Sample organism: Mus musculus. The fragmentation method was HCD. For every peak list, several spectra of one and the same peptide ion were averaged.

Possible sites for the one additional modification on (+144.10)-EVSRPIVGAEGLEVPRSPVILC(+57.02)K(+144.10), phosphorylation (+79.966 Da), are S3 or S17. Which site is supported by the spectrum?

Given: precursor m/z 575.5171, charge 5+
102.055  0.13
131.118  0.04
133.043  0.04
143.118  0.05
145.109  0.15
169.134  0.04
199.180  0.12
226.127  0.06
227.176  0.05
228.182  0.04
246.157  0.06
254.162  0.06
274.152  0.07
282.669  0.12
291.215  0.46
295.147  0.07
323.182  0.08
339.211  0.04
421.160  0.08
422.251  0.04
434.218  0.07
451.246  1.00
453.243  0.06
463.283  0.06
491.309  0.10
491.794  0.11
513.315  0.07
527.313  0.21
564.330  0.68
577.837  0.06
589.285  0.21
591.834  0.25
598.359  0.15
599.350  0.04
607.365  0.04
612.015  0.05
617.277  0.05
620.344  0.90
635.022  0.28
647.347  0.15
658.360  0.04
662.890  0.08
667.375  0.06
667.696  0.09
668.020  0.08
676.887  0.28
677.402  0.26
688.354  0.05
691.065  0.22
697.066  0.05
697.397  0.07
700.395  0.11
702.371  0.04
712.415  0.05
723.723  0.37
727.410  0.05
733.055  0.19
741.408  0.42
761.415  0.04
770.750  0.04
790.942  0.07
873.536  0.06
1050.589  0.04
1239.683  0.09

The modified residue is S17: (+144.10)-EVSRPIVGAEGLEVPRS(+79.97)PVILC(+57.02)K(+144.10). Placement on S17 fits b11++ at 620.344, b12++ at 676.887 and b13++ at 741.408; placement on S3 does not.

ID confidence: firm
Peak labels:
- 451.246: y2
- 620.344: b11++
- 564.330: y3
- 291.215: y1
- 741.408: b13++
- 676.887: b12++
- 591.834: b10++
- 527.313: b9++
- 733.055: b19+++
- 145.109: cleaved tag
- 647.347: y9++
- 102.055: E immonium
- 282.669: y3++
- 199.180: IL-CO internal
- 491.794: b8++
- 1239.683: b11
- 421.160: PRS(+79.97) internal
- 434.218: y2-NH3
- 790.942: b14++
- 274.152: b1
- 226.127: y2++
- 246.157: a1
- 873.536: y6
- 254.162: RP internal
- 463.283: b7++
- 617.277: PRS(+79.97)PV internal
- 227.176: IL internal
- 712.415: y11-H3PO4++
- 612.015: b16+++
- 770.750: b20+++
- 133.043: C(cam) immonium
- 339.211: y4++